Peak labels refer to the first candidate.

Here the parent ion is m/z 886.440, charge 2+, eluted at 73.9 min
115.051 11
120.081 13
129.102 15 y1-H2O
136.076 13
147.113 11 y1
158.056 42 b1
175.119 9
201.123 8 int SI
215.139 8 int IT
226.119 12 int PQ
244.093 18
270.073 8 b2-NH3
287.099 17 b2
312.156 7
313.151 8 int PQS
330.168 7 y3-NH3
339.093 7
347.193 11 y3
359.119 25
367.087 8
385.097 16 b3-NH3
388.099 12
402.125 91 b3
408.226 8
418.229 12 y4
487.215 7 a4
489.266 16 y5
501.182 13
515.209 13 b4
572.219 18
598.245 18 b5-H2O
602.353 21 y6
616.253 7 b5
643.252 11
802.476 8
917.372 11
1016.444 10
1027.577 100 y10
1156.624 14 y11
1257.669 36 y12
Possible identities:
- (carb)-NEDITEPQSILAAAEK, 99%
Mods: carbamylation on the N-terminus; Theoretical neutral mass: 1770.8636 Da; Share of listed intensity explained: 71%; Backbone bonds with an ion: 11 of 15; Precursor neutral mass: 1770.865 Da; Order taken from the database: P7-I10, A14-E15

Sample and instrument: The biological source of the sample is Homo sapiens. Sample conditions: material: liver tissue; method: LC-MS/MS, Q Exactive HF. The protein sample was treated with trypsin for digestion. Fragmented using HCD.